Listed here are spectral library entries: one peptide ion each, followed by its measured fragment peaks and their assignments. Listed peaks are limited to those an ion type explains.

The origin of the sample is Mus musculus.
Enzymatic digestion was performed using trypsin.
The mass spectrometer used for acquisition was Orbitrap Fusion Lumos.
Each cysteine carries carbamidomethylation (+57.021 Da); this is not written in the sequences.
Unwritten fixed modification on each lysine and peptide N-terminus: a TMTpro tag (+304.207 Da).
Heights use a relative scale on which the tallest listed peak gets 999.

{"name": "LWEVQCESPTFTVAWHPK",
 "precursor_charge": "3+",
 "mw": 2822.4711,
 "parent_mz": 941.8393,
 "MZ": [548.376, 733.426, 110.072, 832.492, 960.555, 1336.658, 451.322, 418.301, 604.381, 120.082, 305.219],
 "rel": [999, 525, 441, 355, 252, 244, 215, 207, 191, 191, 148],
 "ion": ["y2", "b3", "imm(H)", "b4", "b5", "b8", "y1", "b1", "b2", "imm(F)", "cleaved tag"]}
Chance of being right: 0.99

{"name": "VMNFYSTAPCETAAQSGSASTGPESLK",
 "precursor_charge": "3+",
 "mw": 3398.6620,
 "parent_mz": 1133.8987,
 "MZ": [451.323, 796.435, 1218.617, 959.505, 877.539, 387.137, 305.216, 1147.585, 649.371, 934.553, 136.077, 1200.624, 258.091, 1035.601, 535.320, 651.442, 931.508, 1046.537, 564.408, 120.081, 1029.516, 404.285],
 "rel": [999, 849, 656, 623, 448, 411, 387, 381, 370, 364, 351, 340, 334, 326, 285, 261, 238, 234, 228, 203, 199, 194],
 "ion": ["y1", "b4", "b8", "b5", "y5", "internal PCE", "cleaved tag", "b7", "b3", "y6", "imm(Y)", "b8-H2O", "internal PC", "y7", "b2", "y3", "a5", "b6", "y2", "imm(F)", "b6-NH3", "b1"]}
Chance of being right: 0.99

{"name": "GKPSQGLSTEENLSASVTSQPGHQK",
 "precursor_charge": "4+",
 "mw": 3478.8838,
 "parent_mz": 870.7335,
 "MZ": [919.503, 919.004, 862.492, 435.762, 451.322, 638.904, 579.387, 797.463, 861.985, 110.072, 582.357, 358.724, 975.553, 732.939, 773.461, 553.845, 562.355, 1187.634, 491.284, 794.540, 1186.662, 1089.099, 420.202, 305.216],
 "rel": [999, 660, 652, 636, 587, 582, 541, 526, 427, 408, 357, 313, 283, 279, 269, 251, 248, 219, 210, 207, 201, 188, 175, 162],
 "ion": ["b12++ isotope", "b12++", "b11++ isotope", "y5++", "y1", "b7++", "y2", "b10++", "b11++", "imm(H)", "b6++", "y3++", "b13++", "b9++", "y4", "b5++", "y2-NH3", "y20++", "y6-NH3++", "b2", "y8", "b16-H2O++", "internal QPGH", "cleaved tag"]}
Chance of being right: 0.99

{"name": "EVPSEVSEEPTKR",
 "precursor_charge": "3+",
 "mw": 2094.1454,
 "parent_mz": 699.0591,
 "MZ": [434.258, 175.122, 533.328, 781.934, 1562.855, 805.533, 305.217, 505.331, 403.267, 1150.640, 314.137, 934.562, 717.421],
 "rel": [999, 805, 684, 526, 412, 359, 341, 290, 264, 240, 209, 206, 185],
 "ion": ["b1", "y1", "b2", "y11++", "y11", "y4", "cleaved tag", "a2", "y4++", "y7", "internal PSE", "y5", "b4"]}
Chance of being right: 0.99